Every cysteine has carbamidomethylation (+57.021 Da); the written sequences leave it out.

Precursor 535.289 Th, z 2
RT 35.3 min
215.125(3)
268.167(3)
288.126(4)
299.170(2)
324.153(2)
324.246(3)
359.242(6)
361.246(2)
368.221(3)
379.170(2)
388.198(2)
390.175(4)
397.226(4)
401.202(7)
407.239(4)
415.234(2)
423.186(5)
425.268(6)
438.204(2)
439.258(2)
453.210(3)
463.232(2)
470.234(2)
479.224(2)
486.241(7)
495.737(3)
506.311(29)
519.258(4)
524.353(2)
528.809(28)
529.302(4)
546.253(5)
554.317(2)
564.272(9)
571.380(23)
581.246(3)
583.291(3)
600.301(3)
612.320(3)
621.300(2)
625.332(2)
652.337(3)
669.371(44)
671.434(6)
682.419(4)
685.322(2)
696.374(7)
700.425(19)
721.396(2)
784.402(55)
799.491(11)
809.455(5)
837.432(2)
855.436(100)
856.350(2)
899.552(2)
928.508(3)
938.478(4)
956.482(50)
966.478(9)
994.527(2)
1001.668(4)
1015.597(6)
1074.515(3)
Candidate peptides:
1. LTADYFIAR	near certain
Modified residues: none
Intensity explained: 57%
Taxon: Flavobacterium johnsoniae
Neutral mass: 1068.563 Da
Fragment assignments: y3+ 359.242, y4+ 506.311, y5+ 669.371, y6+ 784.402, y7+ 855.436, y8+ 956.482, b4+ 401.202, b5+ 564.272, y5-NH3+ 652.337, y7-H2O+ 837.432, y8-H2O+ 938.478, y8-NH3++ 470.234, b3-H2O+ 268.167, b5-H2O+ 546.253

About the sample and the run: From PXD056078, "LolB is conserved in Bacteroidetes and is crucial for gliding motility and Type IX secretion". The analysed material came from Flavobacterium johnsoniae. Digestion enzyme: trypsin. Acquisition instrument: timsTOF Pro.